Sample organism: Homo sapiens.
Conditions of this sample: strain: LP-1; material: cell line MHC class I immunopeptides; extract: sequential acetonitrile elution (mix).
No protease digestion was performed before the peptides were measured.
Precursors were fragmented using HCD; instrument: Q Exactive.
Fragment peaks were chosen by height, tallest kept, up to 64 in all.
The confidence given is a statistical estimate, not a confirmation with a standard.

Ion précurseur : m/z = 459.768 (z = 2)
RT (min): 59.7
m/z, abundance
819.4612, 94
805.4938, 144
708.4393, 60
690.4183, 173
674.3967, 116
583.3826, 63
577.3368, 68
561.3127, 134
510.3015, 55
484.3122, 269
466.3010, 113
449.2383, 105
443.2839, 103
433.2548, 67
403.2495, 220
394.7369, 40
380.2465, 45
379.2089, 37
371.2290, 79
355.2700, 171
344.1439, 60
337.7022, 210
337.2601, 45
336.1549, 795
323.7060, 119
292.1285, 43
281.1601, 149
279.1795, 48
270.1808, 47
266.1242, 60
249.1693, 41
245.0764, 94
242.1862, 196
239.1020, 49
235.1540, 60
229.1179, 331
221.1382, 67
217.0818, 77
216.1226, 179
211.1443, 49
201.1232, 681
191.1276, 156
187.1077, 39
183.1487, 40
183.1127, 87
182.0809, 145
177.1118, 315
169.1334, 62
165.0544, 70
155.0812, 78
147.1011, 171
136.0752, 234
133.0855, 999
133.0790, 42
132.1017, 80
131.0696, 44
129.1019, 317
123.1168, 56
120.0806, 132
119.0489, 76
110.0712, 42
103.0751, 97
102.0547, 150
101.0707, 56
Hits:
  VELKIPGY (0.99)
Mods: none
Formula: C44H71N9O12
Calculated monoisotopic mass: 917.5222 Da
Explained intensity: 38%
Cleavages seen: 7 of 7
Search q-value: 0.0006
From protein: Protein Njmu-R1 (C17orf75, Q9HAS0)
Position in protein: 113-120
Taxon: Homo sapiens
Measured neutral mass: 917.521 Da
Order taken from the database: none
Ion assignments: 336.1549 y3; 201.1232 a2; 229.1179 b2; 484.3122 int. ELKI; 136.0752 imm Y; 690.4183 y6; 355.2700 int. LKI; 102.0547 imm E; 182.0809 y1; 449.2383 y4; 819.4612 y7; 371.2290 int. ELK; 577.3368 y5; 583.3826 b5; 239.1020 y2